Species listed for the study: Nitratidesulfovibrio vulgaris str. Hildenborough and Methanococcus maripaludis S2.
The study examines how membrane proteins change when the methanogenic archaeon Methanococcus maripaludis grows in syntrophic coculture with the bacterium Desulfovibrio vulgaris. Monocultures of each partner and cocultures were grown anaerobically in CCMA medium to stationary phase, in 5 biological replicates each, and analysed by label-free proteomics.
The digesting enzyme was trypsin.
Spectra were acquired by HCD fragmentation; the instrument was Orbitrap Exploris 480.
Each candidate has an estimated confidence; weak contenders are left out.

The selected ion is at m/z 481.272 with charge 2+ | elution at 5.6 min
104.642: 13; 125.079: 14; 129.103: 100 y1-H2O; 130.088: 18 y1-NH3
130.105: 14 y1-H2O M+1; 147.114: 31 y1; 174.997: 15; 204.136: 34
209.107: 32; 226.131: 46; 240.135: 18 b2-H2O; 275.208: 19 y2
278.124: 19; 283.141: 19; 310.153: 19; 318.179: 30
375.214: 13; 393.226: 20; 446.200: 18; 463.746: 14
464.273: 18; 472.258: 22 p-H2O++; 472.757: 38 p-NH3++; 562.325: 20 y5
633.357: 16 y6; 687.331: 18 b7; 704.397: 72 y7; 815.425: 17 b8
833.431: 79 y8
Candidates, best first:
* KEAAASEKK: 0.99
PTMs: none
Molecular formula: C40H72N12O15
Calculated mass: 960.5240 Da
Backbone bonds with an ion: 6 of 8
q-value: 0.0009
Neutral mass: 960.529 Da
Order not shown by the fragments: A5-E7